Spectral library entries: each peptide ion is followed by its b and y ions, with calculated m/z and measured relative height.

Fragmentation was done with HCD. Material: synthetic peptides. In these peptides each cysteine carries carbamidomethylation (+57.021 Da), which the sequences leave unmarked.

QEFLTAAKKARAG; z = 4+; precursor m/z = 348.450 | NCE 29
251.658 2 y5++
258.108 25 b2
258.164 5 y8+++
291.847 5 y9+++
303.178 7 y3
315.706 28 y6++
351.224 50 y7++
374.215 44 y4
386.743 87 y8++
405.177 39 b3
437.267 100 y9++
493.809 24 y10++
502.310 89 y5
518.261 4 b4
567.343 4 y11++
630.405 27 y6
701.442 22 y7
772.479 6 y8
873.526 2 y9

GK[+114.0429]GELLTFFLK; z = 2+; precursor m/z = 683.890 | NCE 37
147.113 45 y1
260.197 50 y2
300.167 53 b2
357.188 9 b3
407.265 59 y3
486.231 7 b4
554.334 48 y4
599.315 9 b5
655.381 64 y5
712.399 6 b6
768.465 34 y6
813.446 5 b7
881.549 31 y7
960.515 6 b8
1010.592 15 y8
1067.614 100 y9
1107.583 3 b9

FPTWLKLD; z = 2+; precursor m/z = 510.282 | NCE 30
134.045 4 y1
245.128 18 b2
247.129 12 y2
337.697 1 y5++
346.176 5 b3
375.224 21 y3
388.221 3 y6++
436.747 100 y7++
443.763 5 b7++
488.308 21 y4
532.255 3 b4
645.340 5 b5
674.387 25 y5
773.434 6 b6
775.435 33 y6
872.488 10 y7

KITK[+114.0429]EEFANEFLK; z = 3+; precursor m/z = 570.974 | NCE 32
147.113 24 y1
204.136 1 y3++
242.186 12 b2
260.197 18 y2
293.190 3 b4++
343.234 17 b3
357.711 2 b5++
407.265 23 y3
422.232 5 b6++
434.732 4 y7++
495.766 2 b7++
536.308 14 y4
585.372 8 b4
650.351 63 y5
652.828 4 b10++
684.843 3 y10++
714.414 12 b5
721.388 100 y6
726.362 3 b11++
735.367 8 y11++
843.457 26 b6
868.456 73 y7
990.525 7 b7
997.499 21 y8
1061.563 2 b8
1126.542 14 y9

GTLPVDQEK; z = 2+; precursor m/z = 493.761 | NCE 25
159.076 4 b2
272.160 2 b3
358.185 67 y6++
404.214 2 y3
414.727 23 y7++
519.241 5 y4
618.309 5 y5
715.362 100 y6
828.446 6 y7

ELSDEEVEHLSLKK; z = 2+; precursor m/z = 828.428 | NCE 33
147.113 79 y1
243.134 64 b2
275.208 74 y2
445.193 20 b4
475.324 88 y4
477.293 15 y8++
541.814 15 y9++
588.408 30 y5
606.335 36 y10++
663.849 27 y11++
703.278 21 b6
707.365 73 y12++
725.467 80 y6
802.346 18 b7
854.509 68 y7
953.578 68 y8
1068.448 15 b9
1082.620 59 y9
1181.532 30 b10
1211.663 42 y10
1268.564 17 b11
1326.690 23 y11
1381.648 17 b12
1413.722 100 y12

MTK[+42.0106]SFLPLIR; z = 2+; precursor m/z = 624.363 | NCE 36
175.119 13 y1
233.095 5 b2
288.203 3 y2
401.287 2 y3
403.201 4 b3
490.233 2 b4
498.340 53 y4
508.319 2 y8++
611.424 22 y5
758.492 39 y6
845.524 100 y7
1015.630 32 y8
1116.678 9 y9

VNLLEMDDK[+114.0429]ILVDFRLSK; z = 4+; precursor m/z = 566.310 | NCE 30
147.113 8 y1
214.119 44 b2
234.145 5 y2
325.703 31 y5++
327.203 11 b3
347.229 4 y3
383.216 4 y6++
432.751 38 y7++
440.287 2 b4
444.938 1 y10+++
483.280 4 y11+++
489.293 100 y8++
503.330 4 y4
521.623 3 y12+++
545.835 14 y9++
565.303 9 y13+++
608.317 7 y14+++
646.012 18 y15+++
650.398 33 y5
666.904 6 y10++
683.706 9 y16+++
721.721 3 y17+++
724.417 10 y11++
749.403 1 b12++
765.425 83 y6
781.930 20 y12++
847.451 39 y13++
864.494 62 y7
911.972 53 y14++
968.514 33 y15++
977.578 34 y8
1090.662 4 y9

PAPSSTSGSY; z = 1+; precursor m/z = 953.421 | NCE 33
169.097 16 b2
182.081 2 y1
266.150 4 b3
269.113 2 y2
326.135 3 y3
353.182 13 b4
413.167 5 y4
440.214 6 b5
514.214 6 y5
541.262 2 b6
601.246 8 y6
628.294 4 b7
685.315 2 b8
688.278 4 y7
772.347 6 b9
785.331 100 y8
856.368 13 y9

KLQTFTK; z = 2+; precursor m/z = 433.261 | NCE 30
147.113 38 y1
242.186 21 b2
248.160 23 y2
369.213 24 y6++
370.245 4 b3
395.229 14 y3
496.277 47 y4
618.361 8 b5
624.335 100 y5
719.409 9 b6
737.419 66 y6

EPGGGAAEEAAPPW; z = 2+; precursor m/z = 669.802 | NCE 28
205.097 5 y1
302.150 29 y2
399.203 100 y3
470.240 2 y4
540.241 6 b7
798.326 2 b9
869.364 6 b10
940.401 21 b11
1037.453 1 b12